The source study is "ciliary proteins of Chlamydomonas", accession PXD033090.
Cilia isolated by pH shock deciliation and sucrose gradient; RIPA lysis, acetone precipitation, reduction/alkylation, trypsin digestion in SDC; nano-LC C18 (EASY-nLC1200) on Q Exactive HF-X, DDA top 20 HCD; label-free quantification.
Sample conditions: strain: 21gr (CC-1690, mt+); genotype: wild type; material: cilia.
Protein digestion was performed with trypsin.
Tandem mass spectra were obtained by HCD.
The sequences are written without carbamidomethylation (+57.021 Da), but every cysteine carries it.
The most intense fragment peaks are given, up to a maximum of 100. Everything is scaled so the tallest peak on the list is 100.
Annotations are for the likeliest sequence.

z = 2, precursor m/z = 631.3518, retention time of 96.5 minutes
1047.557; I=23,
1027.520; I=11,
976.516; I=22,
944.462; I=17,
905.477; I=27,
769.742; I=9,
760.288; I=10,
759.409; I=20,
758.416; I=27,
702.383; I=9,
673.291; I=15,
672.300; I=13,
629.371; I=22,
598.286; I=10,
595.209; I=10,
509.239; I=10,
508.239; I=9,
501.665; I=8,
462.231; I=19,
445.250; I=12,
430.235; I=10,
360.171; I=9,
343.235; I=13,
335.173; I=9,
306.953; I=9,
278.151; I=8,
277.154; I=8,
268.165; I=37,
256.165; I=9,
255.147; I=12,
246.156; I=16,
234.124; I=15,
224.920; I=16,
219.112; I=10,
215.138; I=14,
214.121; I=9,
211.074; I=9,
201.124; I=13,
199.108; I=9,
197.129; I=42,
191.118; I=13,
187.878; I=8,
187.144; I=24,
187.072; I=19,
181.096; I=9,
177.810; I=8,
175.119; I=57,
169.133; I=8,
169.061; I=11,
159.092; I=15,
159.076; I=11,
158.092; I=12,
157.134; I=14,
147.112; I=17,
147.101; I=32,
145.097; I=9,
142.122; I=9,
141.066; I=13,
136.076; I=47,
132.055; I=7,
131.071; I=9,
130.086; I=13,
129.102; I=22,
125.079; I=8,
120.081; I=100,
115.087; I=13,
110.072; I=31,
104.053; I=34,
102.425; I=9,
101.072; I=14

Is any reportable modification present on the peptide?
None to report.

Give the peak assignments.
ion	m/z
y1 +R	175.119
y2 +A	246.156
y4 +QA	445.250
y6 +AL	629.371
y7 +E	758.416
y8 +F	905.477
y9 +A	976.516
y10 +A	1047.557
b2 +LT	215.138
y1-NH3	158.092
b2-H2O	197.129
b3-H2O	268.165
a2	187.144
immonium Q	101.072
immonium F	120.081

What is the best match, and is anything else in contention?
LTAAFEALQAAR (high)